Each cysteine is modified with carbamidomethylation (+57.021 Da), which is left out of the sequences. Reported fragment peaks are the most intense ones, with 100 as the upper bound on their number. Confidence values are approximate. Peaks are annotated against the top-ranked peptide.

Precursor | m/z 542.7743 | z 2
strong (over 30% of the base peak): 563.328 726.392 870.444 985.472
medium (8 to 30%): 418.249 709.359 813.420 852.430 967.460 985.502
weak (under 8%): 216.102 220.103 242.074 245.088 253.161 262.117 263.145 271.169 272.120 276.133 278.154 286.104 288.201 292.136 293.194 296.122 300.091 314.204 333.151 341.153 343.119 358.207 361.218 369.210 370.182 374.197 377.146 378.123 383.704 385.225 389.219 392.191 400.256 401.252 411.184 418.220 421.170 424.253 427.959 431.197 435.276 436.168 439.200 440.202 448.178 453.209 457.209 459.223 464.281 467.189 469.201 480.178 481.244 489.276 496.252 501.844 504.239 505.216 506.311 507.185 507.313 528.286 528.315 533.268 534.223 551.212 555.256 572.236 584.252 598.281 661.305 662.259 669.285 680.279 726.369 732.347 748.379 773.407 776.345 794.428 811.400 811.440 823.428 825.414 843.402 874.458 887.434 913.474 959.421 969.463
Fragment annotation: {"563.328": "y5", "870.444": "y8", "985.472": "y9", "726.392": "y6", "813.420": "y7", "852.430": "y8-H2O", "967.460": "y9-H2O", "418.249": "y3-NH3", "709.359": "y6-NH3", "272.120": "b3", "435.276": "y3", "288.201": "y2", "276.133": "int GAF", "506.311": "y4", "489.276": "y4-NH3", "389.219": "int GAFL"}
Putative IDs: {"VDGSYGAFLR": "99%"}
Modifications: none
Chemical formula: C49H73N13O15
Theoretical neutral mass: 1083.5349 Da
Precursor error: -0.8 ppm
Intensity explained: 61%
Bonds covered: 8 of 9
Precursor neutral mass: 1083.534 Da
Residues the ladder does not order: L9-R10

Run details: The proteins had been digested by trypsin. The instrument used was timsTOF Pro.